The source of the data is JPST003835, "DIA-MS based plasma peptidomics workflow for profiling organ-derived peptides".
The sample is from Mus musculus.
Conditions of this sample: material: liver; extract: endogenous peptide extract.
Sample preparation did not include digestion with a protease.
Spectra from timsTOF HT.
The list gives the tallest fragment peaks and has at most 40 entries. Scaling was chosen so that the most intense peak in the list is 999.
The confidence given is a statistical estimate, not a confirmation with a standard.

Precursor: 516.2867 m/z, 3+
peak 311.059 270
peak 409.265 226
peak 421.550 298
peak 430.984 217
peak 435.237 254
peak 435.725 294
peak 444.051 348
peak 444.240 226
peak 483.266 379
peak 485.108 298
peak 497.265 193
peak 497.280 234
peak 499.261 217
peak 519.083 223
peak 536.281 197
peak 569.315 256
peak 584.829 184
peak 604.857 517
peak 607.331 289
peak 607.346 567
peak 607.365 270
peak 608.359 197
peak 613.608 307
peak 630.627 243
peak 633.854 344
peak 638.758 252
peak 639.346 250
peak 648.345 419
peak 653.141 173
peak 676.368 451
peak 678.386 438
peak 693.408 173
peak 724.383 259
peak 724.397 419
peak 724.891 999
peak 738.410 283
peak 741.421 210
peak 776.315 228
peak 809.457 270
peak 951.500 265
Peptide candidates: {"VPGKVDAAMAGRIYV": "99%"}
Modifications: none
Matched intensity: 19%
Protein: Vitronectin (Vtn, P29788)
Protein's organism: Mus musculus
Order taken from the database: P2-D6, R12-I13, Y14-V15
Fragment annotation: b9^2 at 435.237; b11^2 at 499.261; y5 at 607.365; b13^2 at 633.854; y6 at 678.386; y14^2 at 724.383; b8 at 738.410; y9 at 951.500